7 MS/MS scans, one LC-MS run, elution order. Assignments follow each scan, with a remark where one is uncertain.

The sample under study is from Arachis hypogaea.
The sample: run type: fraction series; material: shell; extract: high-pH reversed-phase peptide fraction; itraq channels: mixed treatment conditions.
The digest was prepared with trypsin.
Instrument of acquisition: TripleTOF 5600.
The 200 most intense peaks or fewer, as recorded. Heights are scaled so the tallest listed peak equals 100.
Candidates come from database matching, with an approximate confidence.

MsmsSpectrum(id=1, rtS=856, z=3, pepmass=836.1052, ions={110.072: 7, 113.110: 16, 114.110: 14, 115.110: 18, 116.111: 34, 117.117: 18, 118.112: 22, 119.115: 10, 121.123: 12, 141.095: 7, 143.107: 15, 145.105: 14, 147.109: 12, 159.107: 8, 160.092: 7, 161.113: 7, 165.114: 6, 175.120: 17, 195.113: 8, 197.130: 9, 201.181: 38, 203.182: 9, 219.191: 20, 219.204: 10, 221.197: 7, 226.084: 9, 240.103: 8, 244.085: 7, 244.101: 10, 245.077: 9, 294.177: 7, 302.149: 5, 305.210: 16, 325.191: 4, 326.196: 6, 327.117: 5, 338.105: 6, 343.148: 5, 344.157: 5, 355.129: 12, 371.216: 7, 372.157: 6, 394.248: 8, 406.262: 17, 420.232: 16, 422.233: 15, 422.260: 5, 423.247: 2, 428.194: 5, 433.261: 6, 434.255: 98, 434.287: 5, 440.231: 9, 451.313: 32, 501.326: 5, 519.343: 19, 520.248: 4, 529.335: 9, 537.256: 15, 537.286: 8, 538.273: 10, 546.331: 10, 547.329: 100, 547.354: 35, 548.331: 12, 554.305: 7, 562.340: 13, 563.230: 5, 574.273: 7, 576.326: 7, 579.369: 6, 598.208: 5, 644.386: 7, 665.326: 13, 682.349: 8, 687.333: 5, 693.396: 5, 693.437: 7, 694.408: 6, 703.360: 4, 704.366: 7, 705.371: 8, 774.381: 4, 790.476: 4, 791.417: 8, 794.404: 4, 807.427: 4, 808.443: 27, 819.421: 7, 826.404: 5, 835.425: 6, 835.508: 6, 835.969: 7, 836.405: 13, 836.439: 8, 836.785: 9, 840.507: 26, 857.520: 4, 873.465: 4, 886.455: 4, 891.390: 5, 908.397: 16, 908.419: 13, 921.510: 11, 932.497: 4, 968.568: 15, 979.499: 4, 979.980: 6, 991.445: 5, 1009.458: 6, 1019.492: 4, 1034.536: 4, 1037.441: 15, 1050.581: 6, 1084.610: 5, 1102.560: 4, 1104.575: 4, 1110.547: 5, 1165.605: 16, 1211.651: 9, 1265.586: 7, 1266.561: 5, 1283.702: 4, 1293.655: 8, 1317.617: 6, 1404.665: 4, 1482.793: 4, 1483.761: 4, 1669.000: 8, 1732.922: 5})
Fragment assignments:
m/z 451.313: y1
m/z 579.369: y2
m/z 808.443: y4
m/z 921.510: y5
m/z 1050.581: y6
m/z 1165.605: y7
m/z 1293.655: y8
m/z 979.499: y14++
m/z 434.255: b1
m/z 547.329: b2
m/z 644.386: b3
m/z 840.507: b5
m/z 968.568: b6
m/z 1211.651: b8
m/z 434.287: y1-NH3
m/z 562.340: y2-NH3
m/z 791.417: y4-NH3
m/z 1404.665: y9-NH3
m/z 529.335: b2-H2O
m/z 406.262: a1
m/z 519.343: a2
m/z 294.177: PPV internal
m/z 665.326: PPVQDQ internal
m/z 305.210: cleaved tag
m/z 113.110: tag reporter
m/z 114.110: tag reporter
m/z 115.110: tag reporter
m/z 116.111: tag reporter
m/z 117.117: tag reporter
m/z 118.112: tag reporter
m/z 119.115: tag reporter
m/z 548.331: b2 iso1
Top candidate: (+304.21)-EIPPVQDQQDELDNQK(+304.21) picked at isotope +2
How sure: 98%
Backbone bonds with an ion: 12 of 15
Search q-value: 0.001
Observed mass: 2505.294 Da (M+2 peak)

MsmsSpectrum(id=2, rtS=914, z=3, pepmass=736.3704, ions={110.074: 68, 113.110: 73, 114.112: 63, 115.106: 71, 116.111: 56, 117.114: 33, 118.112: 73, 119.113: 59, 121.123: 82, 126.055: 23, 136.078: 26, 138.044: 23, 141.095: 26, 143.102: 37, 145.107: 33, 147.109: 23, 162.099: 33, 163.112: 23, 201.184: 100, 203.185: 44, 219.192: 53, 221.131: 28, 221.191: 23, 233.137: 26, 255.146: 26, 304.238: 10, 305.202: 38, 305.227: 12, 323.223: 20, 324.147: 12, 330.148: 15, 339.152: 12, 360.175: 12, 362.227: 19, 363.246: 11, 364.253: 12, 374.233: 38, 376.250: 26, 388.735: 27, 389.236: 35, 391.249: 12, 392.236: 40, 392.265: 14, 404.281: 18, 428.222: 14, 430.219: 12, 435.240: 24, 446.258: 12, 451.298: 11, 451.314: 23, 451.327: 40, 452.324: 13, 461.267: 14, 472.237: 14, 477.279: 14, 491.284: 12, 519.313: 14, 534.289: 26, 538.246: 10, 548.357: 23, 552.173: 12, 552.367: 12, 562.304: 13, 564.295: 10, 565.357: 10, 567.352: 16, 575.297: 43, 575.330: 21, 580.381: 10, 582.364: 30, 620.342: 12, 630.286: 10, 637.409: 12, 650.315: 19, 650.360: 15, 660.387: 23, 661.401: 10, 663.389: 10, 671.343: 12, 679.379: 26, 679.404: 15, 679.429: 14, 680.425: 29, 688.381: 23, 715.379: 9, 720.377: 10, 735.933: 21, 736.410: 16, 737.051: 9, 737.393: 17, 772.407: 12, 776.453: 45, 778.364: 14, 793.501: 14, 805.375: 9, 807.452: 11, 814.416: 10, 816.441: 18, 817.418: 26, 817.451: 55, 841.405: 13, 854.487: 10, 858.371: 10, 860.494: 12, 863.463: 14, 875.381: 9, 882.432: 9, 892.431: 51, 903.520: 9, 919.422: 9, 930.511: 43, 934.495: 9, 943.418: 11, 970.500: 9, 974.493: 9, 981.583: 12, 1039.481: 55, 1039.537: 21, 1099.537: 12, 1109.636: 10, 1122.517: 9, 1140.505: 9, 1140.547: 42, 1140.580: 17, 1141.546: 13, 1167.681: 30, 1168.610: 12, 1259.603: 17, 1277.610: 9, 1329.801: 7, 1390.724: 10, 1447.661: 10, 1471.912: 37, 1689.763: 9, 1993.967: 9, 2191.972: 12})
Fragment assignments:
m/z 435.240: y3
m/z 650.315: y5
m/z 778.364: y6
m/z 892.431: y7
m/z 1039.481: y8
m/z 1140.547: y9
m/z 1277.610: y10
m/z 392.236: b1
m/z 461.267: b2
m/z 575.297: b3
m/z 688.381: b4
m/z 817.451: b5
m/z 930.511: b6
m/z 534.289: b7++
m/z 1168.610: b8
m/z 715.379: b10++
m/z 255.146: y2-NH3
m/z 875.381: y7-NH3
m/z 1122.517: y9-H2O
m/z 1259.603: y10-H2O
m/z 630.286: y10-H2O++
m/z 364.253: a1
m/z 110.074: Imm-H
m/z 136.078: Imm-Y
m/z 113.110: tag reporter
m/z 114.112: tag reporter
m/z 115.106: tag reporter
m/z 116.111: tag reporter
m/z 117.114: tag reporter
m/z 118.112: tag reporter
m/z 119.113: tag reporter
m/z 1141.546: y9 iso1
Top candidate: (+304.21)-SS(-18.01)NIEIHTFNQSQYPR
How sure: 50%
Close rivals: (+304.21)-S(-18.01)SNIEIHTFNQSQYPR (confidence 35%)
Same sequence; the site is what is uncertain.
Observed mass: 2206.089 Da

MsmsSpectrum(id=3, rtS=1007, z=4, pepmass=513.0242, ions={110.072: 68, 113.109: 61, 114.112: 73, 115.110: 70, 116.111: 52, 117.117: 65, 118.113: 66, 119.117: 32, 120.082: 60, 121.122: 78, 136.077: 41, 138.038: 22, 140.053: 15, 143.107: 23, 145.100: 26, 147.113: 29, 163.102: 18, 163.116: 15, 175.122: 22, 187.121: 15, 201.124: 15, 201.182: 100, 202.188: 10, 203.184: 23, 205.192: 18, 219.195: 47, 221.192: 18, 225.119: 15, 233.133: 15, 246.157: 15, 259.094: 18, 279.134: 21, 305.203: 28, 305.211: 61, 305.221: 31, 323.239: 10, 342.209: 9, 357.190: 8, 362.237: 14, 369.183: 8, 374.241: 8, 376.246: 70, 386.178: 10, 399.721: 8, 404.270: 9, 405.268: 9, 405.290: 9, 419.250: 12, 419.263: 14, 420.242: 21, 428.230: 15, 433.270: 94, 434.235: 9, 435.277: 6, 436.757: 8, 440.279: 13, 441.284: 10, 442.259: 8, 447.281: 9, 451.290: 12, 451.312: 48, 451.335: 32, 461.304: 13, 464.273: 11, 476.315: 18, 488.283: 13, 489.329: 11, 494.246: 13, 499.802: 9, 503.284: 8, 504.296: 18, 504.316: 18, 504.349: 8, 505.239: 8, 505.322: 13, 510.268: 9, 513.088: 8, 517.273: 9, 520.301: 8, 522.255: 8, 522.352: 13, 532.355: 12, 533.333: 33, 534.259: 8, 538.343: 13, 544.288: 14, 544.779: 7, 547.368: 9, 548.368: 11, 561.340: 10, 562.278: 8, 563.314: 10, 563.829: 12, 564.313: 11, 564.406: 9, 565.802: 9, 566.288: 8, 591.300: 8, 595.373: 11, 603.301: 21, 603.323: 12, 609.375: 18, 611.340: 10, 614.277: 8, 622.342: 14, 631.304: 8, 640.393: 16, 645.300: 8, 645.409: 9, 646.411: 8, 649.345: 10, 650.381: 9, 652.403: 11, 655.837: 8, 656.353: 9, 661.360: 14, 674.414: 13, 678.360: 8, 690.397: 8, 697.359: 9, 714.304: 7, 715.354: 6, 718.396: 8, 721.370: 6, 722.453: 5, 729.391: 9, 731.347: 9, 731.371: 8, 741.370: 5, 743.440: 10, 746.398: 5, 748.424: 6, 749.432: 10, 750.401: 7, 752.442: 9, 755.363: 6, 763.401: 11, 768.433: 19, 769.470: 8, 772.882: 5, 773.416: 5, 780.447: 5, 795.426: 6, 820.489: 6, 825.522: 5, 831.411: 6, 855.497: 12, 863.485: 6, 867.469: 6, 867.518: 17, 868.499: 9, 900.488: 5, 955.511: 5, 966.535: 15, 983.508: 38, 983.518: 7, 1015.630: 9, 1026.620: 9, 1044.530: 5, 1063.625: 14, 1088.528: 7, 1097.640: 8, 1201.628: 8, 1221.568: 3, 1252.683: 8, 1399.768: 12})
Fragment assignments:
m/z 451.312: y1
m/z 538.343: y2
m/z 768.433: y4
m/z 867.518: y5
m/z 1252.683: y8
m/z 1399.768: y9
m/z 376.246: b1
m/z 433.270: b2
m/z 504.316: b3
m/z 795.426: b6
m/z 763.401: y11-H2O++
m/z 405.268: a2
m/z 476.315: a3
m/z 386.178: TFH internal
m/z 110.072: Imm-H
m/z 305.211: cleaved tag
m/z 113.109: tag reporter
m/z 114.112: tag reporter
m/z 115.110: tag reporter
m/z 116.111: tag reporter
m/z 117.117: tag reporter
m/z 118.113: tag reporter
m/z 119.117: tag reporter
m/z 121.122: tag reporter
m/z 505.322: b3 iso1
Top candidate: (+304.21)-AGASGFTFHVETSK(+304.21) picked at isotope +2
How sure: 99%
Backbone bonds with an ion: 9 of 13
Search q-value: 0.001
Observed mass: 2048.068 Da (M+2 peak)

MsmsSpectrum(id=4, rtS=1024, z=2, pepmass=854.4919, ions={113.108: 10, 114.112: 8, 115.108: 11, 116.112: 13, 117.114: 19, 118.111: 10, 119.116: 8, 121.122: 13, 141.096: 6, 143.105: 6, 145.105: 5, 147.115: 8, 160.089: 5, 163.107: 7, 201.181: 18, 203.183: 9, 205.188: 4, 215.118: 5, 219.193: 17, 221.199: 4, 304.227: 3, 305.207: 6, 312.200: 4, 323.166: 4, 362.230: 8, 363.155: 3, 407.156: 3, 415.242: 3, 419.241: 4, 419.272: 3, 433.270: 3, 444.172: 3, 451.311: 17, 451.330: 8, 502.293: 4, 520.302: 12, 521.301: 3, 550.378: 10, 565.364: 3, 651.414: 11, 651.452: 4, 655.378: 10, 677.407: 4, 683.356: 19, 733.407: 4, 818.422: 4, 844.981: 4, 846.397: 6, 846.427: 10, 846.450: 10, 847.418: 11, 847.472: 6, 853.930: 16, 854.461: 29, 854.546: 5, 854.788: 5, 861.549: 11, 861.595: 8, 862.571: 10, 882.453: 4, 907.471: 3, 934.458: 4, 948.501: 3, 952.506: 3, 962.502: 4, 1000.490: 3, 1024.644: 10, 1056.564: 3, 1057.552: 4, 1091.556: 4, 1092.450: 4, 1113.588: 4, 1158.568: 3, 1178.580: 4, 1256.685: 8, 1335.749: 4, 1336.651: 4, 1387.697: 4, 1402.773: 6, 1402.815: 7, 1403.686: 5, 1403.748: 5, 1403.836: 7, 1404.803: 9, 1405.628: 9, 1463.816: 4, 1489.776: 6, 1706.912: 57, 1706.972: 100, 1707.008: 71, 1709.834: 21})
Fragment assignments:
m/z 451.311: y1
m/z 550.378: y2
m/z 1024.644: y6
m/z 362.230: b1
m/z 520.302: b3
m/z 683.356: b4
m/z 846.427: b5
m/z 1056.564: b7
m/z 1256.685: b9
m/z 502.293: b3-H2O
m/z 844.981: p-H2O++
m/z 113.108: tag reporter
m/z 114.112: tag reporter
m/z 115.108: tag reporter
m/z 116.112: tag reporter
m/z 117.114: tag reporter
m/z 118.111: tag reporter
m/z 119.116: tag reporter
m/z 121.122: tag reporter
m/z 521.301: b3 iso1
Top candidate: (+304.21)-GGTYYPITVK(+304.21) picked at isotope +1
How sure: 80%
Observed mass: 1706.969 Da (M+1 peak)

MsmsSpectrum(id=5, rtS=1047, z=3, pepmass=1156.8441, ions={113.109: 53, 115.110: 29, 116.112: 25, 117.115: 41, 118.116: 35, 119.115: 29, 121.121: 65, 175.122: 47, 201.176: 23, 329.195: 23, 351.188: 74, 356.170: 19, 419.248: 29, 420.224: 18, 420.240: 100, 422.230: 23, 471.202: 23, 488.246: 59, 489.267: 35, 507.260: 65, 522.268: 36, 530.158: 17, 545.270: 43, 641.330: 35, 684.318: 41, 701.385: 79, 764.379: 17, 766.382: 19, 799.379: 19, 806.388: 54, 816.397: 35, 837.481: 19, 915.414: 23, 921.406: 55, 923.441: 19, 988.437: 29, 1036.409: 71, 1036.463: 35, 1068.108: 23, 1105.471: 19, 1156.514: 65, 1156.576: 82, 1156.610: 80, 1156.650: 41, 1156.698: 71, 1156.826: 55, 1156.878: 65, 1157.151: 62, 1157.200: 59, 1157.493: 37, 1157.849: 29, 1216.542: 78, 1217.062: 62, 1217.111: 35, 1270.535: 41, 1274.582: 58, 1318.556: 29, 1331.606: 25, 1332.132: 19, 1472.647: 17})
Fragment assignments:
m/z 175.122: y1
m/z 488.246: y4
m/z 351.188: y6++
m/z 816.397: y7
m/z 988.437: y9
m/z 923.441: y17++
m/z 1217.062: y24++
m/z 1274.582: y25++
m/z 420.240: b1
m/z 806.388: b5
m/z 921.406: b6
m/z 1270.535: b9
m/z 799.379: y7-NH3
m/z 1318.556: y12-NH3
m/z 1472.647: y29-H2O++
m/z 489.267: b2-H2O
m/z 1105.471: b8-H2O
m/z 113.109: tag reporter
m/z 115.110: tag reporter
m/z 116.112: tag reporter
m/z 117.115: tag reporter
m/z 118.116: tag reporter
m/z 119.115: tag reporter
m/z 121.121: tag reporter
Top candidate: (+304.21)-DSPSDDN(+0.98)SFPAAGGPAN(+0.98)QVAFEGDDGRPSER
How sure: 35%
Close rivals: (+304.21)-DSPSDDN(+0.98)SFPAAGGPANQVAFEGDDGRPSER picked at isotope +1 (confidence 30%); (+304.21)-DSPSDDN(+0.98)SFPAAGGPANQ(+0.98)VAFEGDDGRPSER (confidence 10%); (+304.21)-DSPSDDNSFPAAGGPAN(+0.98)QVAFEGDDGRPSER picked at isotope +1 (confidence 10%)
Observed mass: 3467.510 Da

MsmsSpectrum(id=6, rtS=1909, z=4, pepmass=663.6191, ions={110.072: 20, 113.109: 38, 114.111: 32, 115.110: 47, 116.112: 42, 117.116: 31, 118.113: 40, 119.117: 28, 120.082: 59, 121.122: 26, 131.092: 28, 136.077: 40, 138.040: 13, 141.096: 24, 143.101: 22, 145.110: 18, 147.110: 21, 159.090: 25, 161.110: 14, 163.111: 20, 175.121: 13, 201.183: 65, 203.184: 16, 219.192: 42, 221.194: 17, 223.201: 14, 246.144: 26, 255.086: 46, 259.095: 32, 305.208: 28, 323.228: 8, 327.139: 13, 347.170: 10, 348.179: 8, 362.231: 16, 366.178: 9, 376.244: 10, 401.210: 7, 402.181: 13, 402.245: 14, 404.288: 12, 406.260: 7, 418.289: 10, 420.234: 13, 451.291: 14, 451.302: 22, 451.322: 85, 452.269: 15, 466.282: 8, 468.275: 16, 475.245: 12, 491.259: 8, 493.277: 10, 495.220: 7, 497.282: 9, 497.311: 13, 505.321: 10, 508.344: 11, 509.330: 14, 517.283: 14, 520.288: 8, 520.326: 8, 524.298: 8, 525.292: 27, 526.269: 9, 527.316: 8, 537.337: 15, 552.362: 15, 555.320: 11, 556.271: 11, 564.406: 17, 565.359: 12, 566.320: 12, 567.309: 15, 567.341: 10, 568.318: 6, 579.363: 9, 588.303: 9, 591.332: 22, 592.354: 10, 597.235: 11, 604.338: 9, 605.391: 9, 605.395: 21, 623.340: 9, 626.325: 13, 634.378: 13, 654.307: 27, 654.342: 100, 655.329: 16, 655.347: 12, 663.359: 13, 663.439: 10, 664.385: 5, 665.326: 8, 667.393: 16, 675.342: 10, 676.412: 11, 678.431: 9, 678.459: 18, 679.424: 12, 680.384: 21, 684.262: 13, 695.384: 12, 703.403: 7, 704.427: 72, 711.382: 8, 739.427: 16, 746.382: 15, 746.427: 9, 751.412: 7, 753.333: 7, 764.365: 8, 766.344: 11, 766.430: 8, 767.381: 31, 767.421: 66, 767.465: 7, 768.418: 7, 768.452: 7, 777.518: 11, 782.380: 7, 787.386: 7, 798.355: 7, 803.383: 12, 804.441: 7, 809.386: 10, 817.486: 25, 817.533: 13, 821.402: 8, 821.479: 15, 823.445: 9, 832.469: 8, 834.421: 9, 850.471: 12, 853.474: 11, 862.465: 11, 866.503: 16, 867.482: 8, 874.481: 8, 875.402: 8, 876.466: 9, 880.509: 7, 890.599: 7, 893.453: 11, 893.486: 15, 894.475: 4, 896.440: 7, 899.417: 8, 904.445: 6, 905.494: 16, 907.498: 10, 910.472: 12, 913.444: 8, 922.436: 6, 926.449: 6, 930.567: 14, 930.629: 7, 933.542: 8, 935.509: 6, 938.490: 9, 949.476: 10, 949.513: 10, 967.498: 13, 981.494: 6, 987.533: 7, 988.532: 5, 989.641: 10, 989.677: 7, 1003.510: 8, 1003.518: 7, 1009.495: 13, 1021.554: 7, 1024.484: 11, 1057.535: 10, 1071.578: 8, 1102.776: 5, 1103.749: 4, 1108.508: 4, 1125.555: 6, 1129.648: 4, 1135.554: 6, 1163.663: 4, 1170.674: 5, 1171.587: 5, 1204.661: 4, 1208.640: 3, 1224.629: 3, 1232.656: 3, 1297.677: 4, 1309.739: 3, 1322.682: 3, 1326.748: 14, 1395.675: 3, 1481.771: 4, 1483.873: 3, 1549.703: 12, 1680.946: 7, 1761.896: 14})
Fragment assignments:
m/z 451.322: y1
m/z 564.406: y2
m/z 679.424: y3
m/z 1103.749: y7
m/z 552.362: y7++
m/z 1483.873: y10
m/z 821.479: y12++
m/z 893.486: y14++
m/z 362.231: b1
m/z 525.292: b2
m/z 654.342: b3
m/z 767.421: b4
m/z 866.503: b5
m/z 1297.677: b10
m/z 1680.946: y13-H2O
m/z 935.509: b6-H2O
m/z 497.311: a2
m/z 739.427: a4
m/z 110.072: Imm-H
m/z 136.077: Imm-Y
m/z 113.109: tag reporter
m/z 114.111: tag reporter
m/z 115.110: tag reporter
m/z 116.112: tag reporter
m/z 117.116: tag reporter
m/z 118.113: tag reporter
m/z 119.117: tag reporter
m/z 121.122: tag reporter
m/z 655.347: b3 iso1
m/z 768.418: b4 iso1
Top candidate: (+304.21)-GYELVSGGTENHLVLVN(+0.98)LK(+304.21)
How sure: 55%
Close rivals: (+304.21)-GYELVSGGTEN(+0.98)HLVLVNLK(+304.21) (confidence 40%)
Same sequence; the site is what is uncertain.
Observed mass: 2650.447 Da

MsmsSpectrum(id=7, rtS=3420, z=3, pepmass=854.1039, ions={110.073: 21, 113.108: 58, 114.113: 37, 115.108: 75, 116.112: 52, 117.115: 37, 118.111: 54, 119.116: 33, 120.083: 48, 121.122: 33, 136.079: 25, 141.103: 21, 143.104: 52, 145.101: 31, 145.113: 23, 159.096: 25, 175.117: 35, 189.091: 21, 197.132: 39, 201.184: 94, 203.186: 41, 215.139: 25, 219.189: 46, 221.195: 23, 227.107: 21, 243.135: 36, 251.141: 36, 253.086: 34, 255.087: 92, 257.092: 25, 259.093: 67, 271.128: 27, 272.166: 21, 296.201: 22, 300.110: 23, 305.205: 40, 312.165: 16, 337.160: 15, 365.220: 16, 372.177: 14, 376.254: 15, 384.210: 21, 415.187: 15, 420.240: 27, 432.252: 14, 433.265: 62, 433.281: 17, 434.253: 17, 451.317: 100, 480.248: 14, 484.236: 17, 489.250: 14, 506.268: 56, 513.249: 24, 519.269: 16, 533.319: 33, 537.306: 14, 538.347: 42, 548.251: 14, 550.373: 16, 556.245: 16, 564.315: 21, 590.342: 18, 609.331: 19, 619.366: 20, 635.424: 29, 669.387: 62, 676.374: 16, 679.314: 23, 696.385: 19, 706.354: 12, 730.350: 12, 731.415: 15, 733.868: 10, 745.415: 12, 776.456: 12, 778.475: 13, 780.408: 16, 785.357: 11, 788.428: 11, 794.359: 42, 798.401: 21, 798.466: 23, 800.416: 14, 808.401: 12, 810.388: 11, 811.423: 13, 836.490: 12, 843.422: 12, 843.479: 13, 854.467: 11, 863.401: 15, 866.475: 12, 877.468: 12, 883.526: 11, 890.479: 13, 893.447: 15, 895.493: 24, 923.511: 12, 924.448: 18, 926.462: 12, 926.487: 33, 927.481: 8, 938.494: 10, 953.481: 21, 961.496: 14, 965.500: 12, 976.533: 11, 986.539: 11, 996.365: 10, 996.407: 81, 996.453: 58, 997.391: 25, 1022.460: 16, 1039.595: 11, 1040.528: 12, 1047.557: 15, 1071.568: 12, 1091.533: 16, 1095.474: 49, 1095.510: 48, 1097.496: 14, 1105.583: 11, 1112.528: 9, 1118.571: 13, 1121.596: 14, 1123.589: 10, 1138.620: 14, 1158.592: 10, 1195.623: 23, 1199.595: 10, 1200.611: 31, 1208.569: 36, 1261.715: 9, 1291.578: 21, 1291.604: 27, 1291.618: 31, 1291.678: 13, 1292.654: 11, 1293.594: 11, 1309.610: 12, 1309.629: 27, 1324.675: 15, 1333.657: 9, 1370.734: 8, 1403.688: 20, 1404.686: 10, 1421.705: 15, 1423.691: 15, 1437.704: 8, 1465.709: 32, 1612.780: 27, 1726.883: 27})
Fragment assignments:
m/z 451.317: y1
m/z 538.347: y2
m/z 669.387: y3
m/z 926.487: y5
m/z 1138.620: y7
m/z 433.265: b1
m/z 564.315: b2
m/z 794.359: b4
m/z 996.407: b6
m/z 1095.474: b7
m/z 1208.569: b8
m/z 1309.629: b9
m/z 780.408: y4-H2O
m/z 1121.596: y7-NH3
m/z 1291.618: b9-H2O
m/z 113.108: tag reporter
m/z 114.113: tag reporter
m/z 115.108: tag reporter
m/z 116.112: tag reporter
m/z 117.115: tag reporter
m/z 118.111: tag reporter
m/z 119.116: tag reporter
m/z 121.122: tag reporter
Top candidate: (+304.21)-QMN(+0.98)DSDVLTLVIQEMSK(+304.21)
How sure: 85%
Close rivals: (+304.21)-Q(+0.98)MNDSDVLTLVIQEMSK(+304.21) (confidence 10%)
Same sequence; the site is what is uncertain.
Backbone bonds with an ion: 12 of 16
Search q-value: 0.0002
Observed mass: 2559.290 Da